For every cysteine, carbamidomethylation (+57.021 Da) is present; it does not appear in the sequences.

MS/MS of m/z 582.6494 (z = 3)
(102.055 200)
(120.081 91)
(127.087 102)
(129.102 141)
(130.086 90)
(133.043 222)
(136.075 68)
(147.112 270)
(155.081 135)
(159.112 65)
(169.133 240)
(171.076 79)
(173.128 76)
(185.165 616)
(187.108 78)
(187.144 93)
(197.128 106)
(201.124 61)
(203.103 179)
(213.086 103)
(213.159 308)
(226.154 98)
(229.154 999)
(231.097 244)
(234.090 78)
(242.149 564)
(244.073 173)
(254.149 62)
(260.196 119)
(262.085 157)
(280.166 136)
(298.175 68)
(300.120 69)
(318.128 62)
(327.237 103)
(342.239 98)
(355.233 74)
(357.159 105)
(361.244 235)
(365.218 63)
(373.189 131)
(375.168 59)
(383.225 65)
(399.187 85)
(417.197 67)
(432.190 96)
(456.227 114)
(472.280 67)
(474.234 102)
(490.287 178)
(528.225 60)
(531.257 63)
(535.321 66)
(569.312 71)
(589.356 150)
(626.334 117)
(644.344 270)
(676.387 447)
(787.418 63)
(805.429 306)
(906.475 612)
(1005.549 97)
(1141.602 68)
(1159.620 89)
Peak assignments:
102.055 → Imm-E
127.087 → internal GP-CO
129.102 → y(1)-H2O
130.086 → y(1)-NH3
133.043 → Imm-C(cam)
147.112 → y(1)
155.081 → internal GP
159.112 → internal SV-CO
169.133 → internal PV-CO
173.128 → internal VT-CO
185.165 → a(2)
187.108 → internal SV
197.128 → internal PV
201.124 → internal VT
203.103 → internal TE-CO
213.086 → internal TE-H2O
213.159 → b(2)
231.097 → internal TE
234.090 → internal CT-CO
244.073 → internal CT-H2O
254.149 → internal GPV
260.196 → y(2)
262.085 → internal CT
280.166 → internal PVT-H2O
298.175 → internal PVT
300.120 → internal TES-H2O
318.128 → internal TES
357.159 → internal CTI-H2O
361.244 → y(3)
373.189 → b(3)
375.168 → internal CTI
417.197 → internal VTES
432.190 → internal CTIG
456.227 → b(4)-H2O
472.280 → y(4)-H2O
474.234 → b(4)
490.287 → y(4)
569.312 → b(5)-H2O
589.356 → y(5)
626.334 → b(6)-H2O
644.344 → b(6)
676.387 → y(6)
787.418 → y(7)-H2O
805.429 → y(7)
906.475 → y(8)
1005.549 → y(9)
1141.602 → y(11)-H2O
1159.620 → y(11)
Candidates:
1. IVCTIGPVTESVETLK: high, 99%
Modified residues: only the fixed ones; Chemical formula: C76H132N18O26S; Precursor mass error: -1.0 ppm; Share of listed intensity explained: 74%; Cleavages seen: 14 of 15; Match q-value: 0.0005

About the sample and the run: Proteolytic enzyme: trypsin. Spectra from Q Exactive HF, fragmentation method HCD.